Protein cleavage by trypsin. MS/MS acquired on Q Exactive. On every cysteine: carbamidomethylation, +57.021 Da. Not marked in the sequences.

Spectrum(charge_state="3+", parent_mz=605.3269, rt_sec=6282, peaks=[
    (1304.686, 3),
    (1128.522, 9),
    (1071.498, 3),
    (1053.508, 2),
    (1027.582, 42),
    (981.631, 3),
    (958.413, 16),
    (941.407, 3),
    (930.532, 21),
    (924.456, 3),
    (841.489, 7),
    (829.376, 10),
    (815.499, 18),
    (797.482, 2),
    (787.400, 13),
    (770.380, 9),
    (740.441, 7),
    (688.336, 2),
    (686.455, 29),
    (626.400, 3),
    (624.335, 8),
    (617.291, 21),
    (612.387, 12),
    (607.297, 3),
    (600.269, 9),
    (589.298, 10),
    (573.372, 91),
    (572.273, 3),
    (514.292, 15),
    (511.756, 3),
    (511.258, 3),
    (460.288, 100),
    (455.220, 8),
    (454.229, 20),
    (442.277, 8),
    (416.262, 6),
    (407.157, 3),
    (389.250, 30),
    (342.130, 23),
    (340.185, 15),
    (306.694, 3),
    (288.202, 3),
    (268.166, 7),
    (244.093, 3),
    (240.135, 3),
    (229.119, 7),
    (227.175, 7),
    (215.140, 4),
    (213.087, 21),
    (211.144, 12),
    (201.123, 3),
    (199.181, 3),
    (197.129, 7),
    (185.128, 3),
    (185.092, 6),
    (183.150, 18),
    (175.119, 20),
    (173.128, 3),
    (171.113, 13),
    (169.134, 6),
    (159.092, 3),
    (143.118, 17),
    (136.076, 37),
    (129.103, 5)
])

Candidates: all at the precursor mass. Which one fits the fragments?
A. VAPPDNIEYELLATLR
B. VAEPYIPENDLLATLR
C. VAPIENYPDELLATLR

(C)
The counts of b and y ions that match are 10 for A, 8 for B and 16 for C.

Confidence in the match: secure
Peak labels:
  175.119 y1+ +R
  288.202 y2+ +L
  389.250 y3+ +T
  460.288 y4+ +A
  573.372 y5+ +L
  686.455 y6+ +L
  815.499 y7+ +E
  930.532 y8+ +D
  1027.582 y9+ +P
  514.292 y9++
  1304.686 y11+ +NY
  171.113 b2+ +VA
  268.166 b3+ +P
  624.335 b6+ +IEN
  787.400 b7+ +Y
  1128.522 b10+ +PDE
  442.277 y4-H2O+
  797.482 y7-H2O+
  770.380 b7-NH3+
  143.118 a2+
  183.150 int(PI-CO)
  185.092 int(PD-CO)
  185.128 int(LA)
  197.129 int(TL-H2O)
  199.181 int(LL-CO)
  211.144 int(PI)
  213.087 int(PD)
  215.140 int(TL)
  227.175 int(LL)
  244.093 int(EN)
  340.185 int(PIE)
  342.130 int(PDE)
  407.157 int(ENY)
  454.229 int(PIEN)
  617.291 int(PIENY)
  136.076 imm. Y